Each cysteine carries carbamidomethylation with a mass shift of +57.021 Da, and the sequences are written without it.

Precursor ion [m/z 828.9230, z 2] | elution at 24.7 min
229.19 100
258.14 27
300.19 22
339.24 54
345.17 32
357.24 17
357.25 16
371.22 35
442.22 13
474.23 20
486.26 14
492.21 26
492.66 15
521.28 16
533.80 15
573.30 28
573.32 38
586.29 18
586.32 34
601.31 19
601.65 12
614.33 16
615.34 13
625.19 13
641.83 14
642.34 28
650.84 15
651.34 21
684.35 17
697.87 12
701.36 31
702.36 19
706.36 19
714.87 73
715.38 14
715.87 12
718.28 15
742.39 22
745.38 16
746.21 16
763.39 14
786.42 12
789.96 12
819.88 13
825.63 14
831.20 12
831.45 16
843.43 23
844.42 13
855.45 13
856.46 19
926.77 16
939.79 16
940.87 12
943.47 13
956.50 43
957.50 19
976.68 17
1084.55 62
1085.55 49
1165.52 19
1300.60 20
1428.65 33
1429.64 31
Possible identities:
1) DLAADKQTLQSEQPL (confidence 99%)
Modifications: none | Molecular formula: C70H117N19O27 | Calculated monoisotopic mass: 1655.8366 Da | Error: -3.1 ppm | Intensity explained: 53% | Bonds covered: 10 of 14 | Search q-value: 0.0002 | Species: Homo sapiens | Neutral mass: 1655.831 Da
Fragment matches:
229.19 y2
714.87 y13++ or b13++
1084.55 b10
339.24 y3-H2O
1085.55 b10 iso1
956.50 b9
573.32 y5
371.22 b4
1428.65 y13
1429.64 y13 iso1
701.36 y6
843.43 b8
742.39 b7
300.19 b3
1300.60 b12
957.50 b9 iso1
586.29 a6 or y10++
357.24 y3
684.35 y6-NH3
614.33 b6
650.84 b12++
486.26 b5 or y4
819.88 parent-H2O++
844.42 b8 iso1

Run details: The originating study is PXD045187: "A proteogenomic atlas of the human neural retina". The sample analysed here came from Homo sapiens. Retina homogenised, reduced/alkylated, in-solution digestion with trypsin, chymotrypsin or LysC+AspN; Evosep One C18 (30 samples/day), timsTOF Pro 2, positive mode dda-PASEF. The sample: material: neural retina; clinical group: healthy (no visual impairment). enzyme=chymotrypsin. Measurements were performed with timsTOF Pro 2 as the instrument. Fragment m/z values are accurate only to about 0.5.